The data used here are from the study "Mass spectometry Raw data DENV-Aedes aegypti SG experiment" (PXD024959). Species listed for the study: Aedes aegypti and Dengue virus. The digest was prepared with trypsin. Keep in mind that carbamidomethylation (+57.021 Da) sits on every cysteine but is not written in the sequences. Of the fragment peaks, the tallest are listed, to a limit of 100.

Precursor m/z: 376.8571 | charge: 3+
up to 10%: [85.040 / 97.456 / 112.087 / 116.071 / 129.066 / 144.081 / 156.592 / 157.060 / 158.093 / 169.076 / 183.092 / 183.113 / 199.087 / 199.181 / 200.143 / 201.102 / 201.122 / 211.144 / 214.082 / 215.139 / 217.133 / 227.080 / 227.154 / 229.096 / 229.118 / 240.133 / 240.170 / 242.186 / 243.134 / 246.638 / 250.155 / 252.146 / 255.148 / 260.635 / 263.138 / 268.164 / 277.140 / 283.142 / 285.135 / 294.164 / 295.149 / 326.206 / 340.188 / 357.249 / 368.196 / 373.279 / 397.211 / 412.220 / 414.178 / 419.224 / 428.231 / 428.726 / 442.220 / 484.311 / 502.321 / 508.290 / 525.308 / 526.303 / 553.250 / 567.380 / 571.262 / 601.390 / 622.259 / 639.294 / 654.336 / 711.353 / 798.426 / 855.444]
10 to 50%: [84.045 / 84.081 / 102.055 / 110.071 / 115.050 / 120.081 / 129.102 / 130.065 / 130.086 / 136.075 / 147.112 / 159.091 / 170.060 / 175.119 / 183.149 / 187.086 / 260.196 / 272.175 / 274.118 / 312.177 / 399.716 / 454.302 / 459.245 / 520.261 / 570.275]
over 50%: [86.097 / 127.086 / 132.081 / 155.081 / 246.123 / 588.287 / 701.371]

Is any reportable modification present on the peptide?
Negative.

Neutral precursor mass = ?
1127.549 Da. Working: subtract the proton mass 1.00728 from the m/z, then multiply by 3.

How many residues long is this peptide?
9 amino acid residues.

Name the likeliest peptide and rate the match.
SWGPIEFHR
How sure: 99%
Not ruled out: n/a

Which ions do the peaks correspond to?
m/z 175.12: y1
m/z 312.18: y2
m/z 156.59: y2++
m/z 459.25: y3
m/z 588.29: y4
m/z 701.37: y5
m/z 798.43: y6
m/z 399.72: y6++
m/z 855.44: y7
m/z 428.23: y7++
m/z 274.12: b2
m/z 158.09: y1-NH3
m/z 295.15: y2-NH3
m/z 442.22: y3-NH3
m/z 570.28: y4-H2O
m/z 571.26: y4-NH3
m/z 419.22: y7-H2O++
m/z 246.12: a2
m/z 127.09: internal-GP-CO
m/z 155.08: internal-GP
m/z 183.15: internal-PI-CO
m/z 211.14: internal-PI
m/z 215.14: internal-IE-CO
m/z 243.13: internal-IE
m/z 268.16: internal-GPI
m/z 285.14: internal-FH
m/z 340.19: internal-PIE
m/z 414.18: internal-EFH
m/z 84.05: immonium E-H2O
m/z 86.10: immonium L/I
m/z 102.06: immonium E
m/z 110.07: immonium H
m/z 112.09: immonium R-NH3
m/z 120.08: immonium F
m/z 159.09: immonium W

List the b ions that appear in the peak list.
b2.

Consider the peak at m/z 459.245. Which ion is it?
m/z 459.245, ion y3, the last 3 residues (FHR), charge 1+.

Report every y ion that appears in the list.
y1, y2, y3, y4, y5, y6 and y7.

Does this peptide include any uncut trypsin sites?
No, none.